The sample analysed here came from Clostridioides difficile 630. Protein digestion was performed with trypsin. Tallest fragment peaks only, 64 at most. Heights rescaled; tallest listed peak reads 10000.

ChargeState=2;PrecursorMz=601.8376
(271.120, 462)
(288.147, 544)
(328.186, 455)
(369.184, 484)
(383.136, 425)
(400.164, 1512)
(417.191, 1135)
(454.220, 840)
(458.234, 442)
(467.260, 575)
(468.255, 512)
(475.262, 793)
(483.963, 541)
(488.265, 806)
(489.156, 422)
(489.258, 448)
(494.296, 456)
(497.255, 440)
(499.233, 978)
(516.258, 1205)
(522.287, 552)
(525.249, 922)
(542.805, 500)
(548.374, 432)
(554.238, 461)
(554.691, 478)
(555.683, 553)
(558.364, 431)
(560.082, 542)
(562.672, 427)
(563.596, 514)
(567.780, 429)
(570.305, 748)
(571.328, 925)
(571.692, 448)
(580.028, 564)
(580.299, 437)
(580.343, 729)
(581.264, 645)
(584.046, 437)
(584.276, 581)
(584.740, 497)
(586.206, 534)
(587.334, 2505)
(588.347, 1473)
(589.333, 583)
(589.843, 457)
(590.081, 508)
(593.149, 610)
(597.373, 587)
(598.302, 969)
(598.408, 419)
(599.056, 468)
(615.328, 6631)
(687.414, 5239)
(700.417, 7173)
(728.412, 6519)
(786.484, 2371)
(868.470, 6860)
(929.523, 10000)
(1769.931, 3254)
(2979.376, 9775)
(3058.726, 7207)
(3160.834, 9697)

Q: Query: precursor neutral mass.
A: Using (m/z − 1.00728) × 2, the mass is 1201.661 Da.

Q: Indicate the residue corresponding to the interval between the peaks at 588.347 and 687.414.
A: The difference is 99.067, which corresponds to valine (V), residue mass 99.068.

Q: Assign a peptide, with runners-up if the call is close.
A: MREVVIASAAR
Match confidence: secure

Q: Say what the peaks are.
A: 475.262 -> y5; 588.347 -> y6 +I; 687.414 -> y7 +V; 786.484 -> y8 +V; 288.147 -> b2 +MR; 417.191 -> b3 +E; 516.258 -> b4 +V; 615.328 -> b5 +V; 728.412 -> b6 +I; 458.234 -> y5-NH3; 271.120 -> b2-NH3; 400.164 -> b3-NH3; 499.233 -> b4-NH3; 598.302 -> b5-NH3; 868.470 -> b8-H2O; 488.265 -> a4; 587.334 -> a5; 700.417 -> a6; 328.186 -> int. EVV

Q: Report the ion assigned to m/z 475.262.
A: The peak at m/z 475.262 belongs to y5, i.e. the last 5 residues (ASAAR), charge 1+.

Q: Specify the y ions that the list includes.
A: y5, y6, y7 and y8.